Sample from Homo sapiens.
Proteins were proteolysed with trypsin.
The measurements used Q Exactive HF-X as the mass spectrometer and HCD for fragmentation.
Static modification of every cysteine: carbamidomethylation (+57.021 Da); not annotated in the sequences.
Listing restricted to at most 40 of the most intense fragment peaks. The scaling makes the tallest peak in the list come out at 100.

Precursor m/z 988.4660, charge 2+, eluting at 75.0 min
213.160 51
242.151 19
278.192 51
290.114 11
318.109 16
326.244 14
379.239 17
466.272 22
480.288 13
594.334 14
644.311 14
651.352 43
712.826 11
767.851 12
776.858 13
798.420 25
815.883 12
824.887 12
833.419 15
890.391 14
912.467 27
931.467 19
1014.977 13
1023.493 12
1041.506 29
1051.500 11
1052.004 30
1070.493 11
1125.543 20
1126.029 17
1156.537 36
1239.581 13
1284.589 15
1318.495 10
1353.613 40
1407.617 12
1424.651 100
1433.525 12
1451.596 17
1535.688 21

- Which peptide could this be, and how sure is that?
  VLLQAS(ph)QDENFGNTTPR(+6)
ID confidence: 0.99
Next best: nothing close

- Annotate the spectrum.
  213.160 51 b2
242.151 19 int LQ
278.192 51 y2
290.114 11 none
318.109 16 none
326.244 14 b3
379.239 17 y3
466.272 22 none
480.288 13 y4
594.334 14 y5
644.311 14 none
651.352 43 y6
712.826 11 y13-H3PO4^2+
767.851 12 none
776.858 13 y14-H3PO4^2+
798.420 25 y7
815.883 12 none
824.887 12 none
833.419 15 none
890.391 14 none
912.467 27 y8
931.467 19 none
1014.977 13 none
1023.493 12 y9-H2O
1041.506 29 y9
1051.500 11 none
1052.004 30 none
1070.493 11 none
1125.543 20 none
1126.029 17 none
1156.537 36 y10
1239.581 13 none
1284.589 15 y11
1318.495 10 none
1353.613 40 y12-H3PO4
1407.617 12 none
1424.651 100 y13-H3PO4
1433.525 12 none
1451.596 17 y12
1535.688 21 none